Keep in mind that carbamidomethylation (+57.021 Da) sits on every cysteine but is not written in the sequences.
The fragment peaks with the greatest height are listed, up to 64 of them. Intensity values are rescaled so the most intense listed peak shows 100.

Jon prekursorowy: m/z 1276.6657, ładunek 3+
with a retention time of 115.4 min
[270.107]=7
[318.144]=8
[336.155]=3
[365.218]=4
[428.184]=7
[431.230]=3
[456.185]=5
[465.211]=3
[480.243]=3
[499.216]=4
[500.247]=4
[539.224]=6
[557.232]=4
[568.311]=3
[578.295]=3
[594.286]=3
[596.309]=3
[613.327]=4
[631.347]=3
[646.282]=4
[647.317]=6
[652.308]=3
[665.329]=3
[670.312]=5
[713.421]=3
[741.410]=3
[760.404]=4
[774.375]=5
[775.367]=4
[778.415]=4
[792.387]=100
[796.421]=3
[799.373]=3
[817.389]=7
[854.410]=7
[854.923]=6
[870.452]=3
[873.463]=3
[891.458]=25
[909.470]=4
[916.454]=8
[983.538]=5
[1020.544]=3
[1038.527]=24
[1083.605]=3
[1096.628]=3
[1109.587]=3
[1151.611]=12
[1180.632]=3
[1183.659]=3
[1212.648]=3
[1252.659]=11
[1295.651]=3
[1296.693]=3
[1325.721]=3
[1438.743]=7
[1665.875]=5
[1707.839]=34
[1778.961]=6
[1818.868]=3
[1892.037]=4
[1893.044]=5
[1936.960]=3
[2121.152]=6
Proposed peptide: FSTFLSLLEAADLKELLTQPGDWTLFVPTNDAFK (confidence 0.99)
Mods: none; Elemental formula: C180H271N39O53; Precursor error: +1.1 ppm; Matched intensity: 75%; Bond coverage: 19 of 33; Measured neutral mass: 3826.975 Da; Order not fixed by the main ion series: F1-T3, F4-L5, S6-L7, L8-A10, L13-E15, T18-Q19, P20-D22, P28-T29, A32-K34
Ion assignments:
y(3) 365.218
y(4) 480.243
y(5) 594.286
y(7) 792.387
y(8) 891.458
y(9) 1038.527
y(10) 1151.611
y(11) 1252.659
y(12) 1438.743
y(15) 1707.839
y(17) 1936.960
b(3) 336.155
b(5) 596.309
b(7) 796.421
b(10) 1109.587
b(11) 1180.632
b(12) 1295.651
b(15) 1665.875
b(16) 1778.961
b(17) 1892.037
b(19) 2121.152
y(7)-H2O 774.375
y(7)-NH3 775.367
y(16)-NH3 1818.868
b(3)-H2O 318.144
b(4)-H2O 465.211
b(5)-H2O 578.295
b(6)-H2O 665.329
b(7)-H2O 778.415
b(9)-H2O 1020.544
b(14)-NH3++ 760.404
a(5) 568.311
PGD internal 270.107
PGDW internal 456.185
PTNDA internal 499.216
PGDWT internal 557.232
PTNDAF internal 646.282
b(17) M+1 1893.044

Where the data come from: The biological material was derived from Homo sapiens. Conditions of this sample: material: lung tissue; clinical group: lung adenocarcinoma tumor; method: nanoLC-MS/MS, Q Exactive Plus, data-dependent, label-free. The proteins underwent trypsin digestion. Fragmentation was done with HCD.